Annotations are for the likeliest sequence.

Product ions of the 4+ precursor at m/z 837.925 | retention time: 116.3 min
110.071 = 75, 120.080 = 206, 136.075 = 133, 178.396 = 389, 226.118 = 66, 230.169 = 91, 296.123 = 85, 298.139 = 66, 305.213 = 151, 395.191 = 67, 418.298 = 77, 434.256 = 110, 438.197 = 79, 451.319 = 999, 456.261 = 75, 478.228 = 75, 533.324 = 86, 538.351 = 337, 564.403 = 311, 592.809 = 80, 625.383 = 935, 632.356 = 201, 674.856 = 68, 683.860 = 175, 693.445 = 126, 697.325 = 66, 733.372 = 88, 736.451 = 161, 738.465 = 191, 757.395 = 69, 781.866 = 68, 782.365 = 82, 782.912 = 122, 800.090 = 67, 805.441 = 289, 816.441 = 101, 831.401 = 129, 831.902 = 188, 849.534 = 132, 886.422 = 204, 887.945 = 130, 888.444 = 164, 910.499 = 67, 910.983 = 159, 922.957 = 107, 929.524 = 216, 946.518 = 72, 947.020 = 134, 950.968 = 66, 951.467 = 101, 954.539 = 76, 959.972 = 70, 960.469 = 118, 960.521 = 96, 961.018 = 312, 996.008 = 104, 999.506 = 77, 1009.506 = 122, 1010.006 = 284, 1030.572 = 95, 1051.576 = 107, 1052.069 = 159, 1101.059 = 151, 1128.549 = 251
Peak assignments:
| m/z | ion |
|---|---|
| 451.319 | y1 |
| 538.351 | y2 |
| 625.383 | y3 |
| 738.465 | y4 |
| 954.539 | y6 |
| 418.298 | b1 |
| 533.324 | b2 |
| 781.866 | b11^2 |
| 831.401 | b12^2 |
| 887.945 | b13^2 |
| 959.972 | b15^2 |
| 1009.506 | b16^2 |
| 910.983 | b15-98^2 |
| 950.968 | b15-18^2 |
| 960.521 | b16-98^2 |
| 120.080 | immonium F |
| 136.075 | immonium Y |
| 305.213 | intact tag |
| 782.365 | b11^2 iso1 |
| 831.902 | b12^2 iso1 |
| 888.444 | b13^2 iso1 |
| 951.467 | b15-18^2 iso1 |
| 960.469 | b15^2 iso1 |
| 1010.006 | b16^2 iso1 |
Assignment: [+304.2071]-IDYQGRPS[+79.9663]GGFVISGVLS[+79.9663]PDTISSK[+304.2071] 0.60; [+304.2071]-IDY[+79.9663]QGRPSGGFVISGVLS[+79.9663]PDTISSK[+304.2071] 0.40
Precursor neutral mass: 3347.671 Da

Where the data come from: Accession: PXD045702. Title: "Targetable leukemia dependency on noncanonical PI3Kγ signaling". Sampled organism(s): Homo sapiens. Urea lysis, reduction/alkylation, LysC/trypsin digestion, TMTpro-18plex labelling, Fe-NTA phosphopeptide enrichment (mini-phos), StageTip desalting; nanoLC on Accucore C18 column, Orbitrap Fusion Lumos with FAIMSpro, high-resolution MS2. Conditions of this sample: extract: phosphopeptide enrichment (Fe-NTA). Protein cleavage by trypsin. Acquisition details: instrument Orbitrap Fusion Lumos, fragmentation HCD.